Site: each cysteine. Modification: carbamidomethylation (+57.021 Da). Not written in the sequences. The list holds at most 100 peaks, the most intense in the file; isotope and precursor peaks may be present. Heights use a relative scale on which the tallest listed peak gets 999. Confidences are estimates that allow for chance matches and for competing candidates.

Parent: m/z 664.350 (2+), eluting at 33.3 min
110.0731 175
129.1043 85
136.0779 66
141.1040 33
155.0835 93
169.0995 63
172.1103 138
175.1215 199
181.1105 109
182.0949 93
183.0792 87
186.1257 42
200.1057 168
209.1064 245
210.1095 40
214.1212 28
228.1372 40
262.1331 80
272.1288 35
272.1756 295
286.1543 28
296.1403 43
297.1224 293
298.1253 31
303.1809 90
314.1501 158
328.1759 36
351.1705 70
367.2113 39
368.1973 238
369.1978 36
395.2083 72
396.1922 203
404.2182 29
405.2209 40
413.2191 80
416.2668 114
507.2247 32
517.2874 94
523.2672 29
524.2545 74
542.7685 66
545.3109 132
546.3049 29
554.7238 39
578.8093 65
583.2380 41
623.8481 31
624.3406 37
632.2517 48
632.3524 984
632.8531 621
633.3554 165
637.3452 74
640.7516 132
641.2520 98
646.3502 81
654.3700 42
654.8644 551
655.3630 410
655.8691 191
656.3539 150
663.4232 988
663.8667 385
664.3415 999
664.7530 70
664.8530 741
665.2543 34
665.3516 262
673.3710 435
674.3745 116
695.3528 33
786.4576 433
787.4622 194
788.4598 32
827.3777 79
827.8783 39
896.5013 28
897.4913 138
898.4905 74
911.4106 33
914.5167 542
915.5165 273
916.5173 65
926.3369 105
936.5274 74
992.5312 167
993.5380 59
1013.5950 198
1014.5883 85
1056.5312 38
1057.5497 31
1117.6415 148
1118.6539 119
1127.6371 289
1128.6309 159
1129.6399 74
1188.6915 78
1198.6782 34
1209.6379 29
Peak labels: y1 (175.1215), y2 (303.1809), y3 (416.2668), y4 (545.3109), y5 (673.3710), y6 (786.4576), y7 (914.5167), y8 (1013.5950), y9 (1127.6371), y10 (1198.6782), b2 (200.1057), b3 (314.1501), b4 (413.2191), b6 (654.3700), y7-H2O (896.5013), y7-NH3 (897.4913), b2-H2O (182.0949), b2-NH3 (183.0792), b3-H2O (296.1403), b3-NH3 (297.1224), b4-H2O (395.2083), b4-NH3 (396.1922), b5-H2O (523.2672), b5-NH3 (524.2545), a2 (172.1103), a3 (286.1543), prec-H2O^2+ (654.8644), prec^2+ (663.8667), int(NV-CO) (186.1257), int(NV) (214.1212), int(VQ) (228.1372), b3-NH3 M+1 (298.1253), prec-H2O^2+ M+1 (655.3630), prec-H2O^2+ M+2 (655.8691), y5 M+1 (674.3745), y6 M+1 (787.4622), y6 M+2 (788.4598), y7-NH3 M+1 (898.4905), y7 M+1 (915.5165), y7 M+2 (916.5173), y9 M+1 (1128.6309), y9 M+2 (1129.6399)
Best match: QANVQIQEIQR picked at isotope +1
Match confidence: 90%
Not ruled out: none in contention
Monoisotopic mass: 1325.7052 Da; Share of listed intensity explained: 44%; Bonds covered: 10 of 10; Stretches of unproven order: none

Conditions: The sample was taken from Homo sapiens. Proteins were subjected to digestion with trypsin. Dissociation method: HCD.